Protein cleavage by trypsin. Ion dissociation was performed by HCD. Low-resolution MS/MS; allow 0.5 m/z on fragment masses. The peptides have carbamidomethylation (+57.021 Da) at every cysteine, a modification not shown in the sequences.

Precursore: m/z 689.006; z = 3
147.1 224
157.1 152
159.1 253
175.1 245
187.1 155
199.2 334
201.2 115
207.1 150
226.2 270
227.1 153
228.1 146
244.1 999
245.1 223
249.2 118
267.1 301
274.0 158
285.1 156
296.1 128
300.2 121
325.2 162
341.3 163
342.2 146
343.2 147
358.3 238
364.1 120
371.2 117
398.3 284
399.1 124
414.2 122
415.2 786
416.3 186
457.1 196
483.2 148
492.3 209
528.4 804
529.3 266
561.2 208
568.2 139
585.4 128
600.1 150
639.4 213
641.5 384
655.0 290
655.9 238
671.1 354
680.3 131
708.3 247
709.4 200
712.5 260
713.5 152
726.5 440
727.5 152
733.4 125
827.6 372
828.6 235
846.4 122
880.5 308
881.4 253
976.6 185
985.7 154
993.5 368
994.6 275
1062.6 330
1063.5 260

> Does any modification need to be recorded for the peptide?
No, nothing to report.

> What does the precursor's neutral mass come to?
2063.996 Da; that is (m/z − 1.00728) times 3.

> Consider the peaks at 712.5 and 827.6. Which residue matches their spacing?
A residue mass of 115.0, that of aspartate (D), matches the observed gap of 115.1.

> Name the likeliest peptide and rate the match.
FFEHFGDLSSADAILGNPK
Conf.: very high

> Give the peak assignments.
244.1 [y(2)], 528.4 [y(5)], 415.2 [y(4)], 641.5 [y(6)], 827.6 [y(8)], 993.5 [b(8)], 880.5 [b(7)], 267.1 [a(2)], 398.3 [y(4)-NH3], 994.6 [b(8) iso1], 529.3 [y(5) iso1], 712.5 [y(7)], 708.3 [b(5)], 358.3 [y(3)], 828.6 [y(8) iso1], 147.1 [y(1)], 561.2 [b(4)], 416.3 [y(4) iso1], 341.3 [y(3)-NH3], 985.7 [y(10)], 713.5 [y(7) iso1]

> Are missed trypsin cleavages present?
None.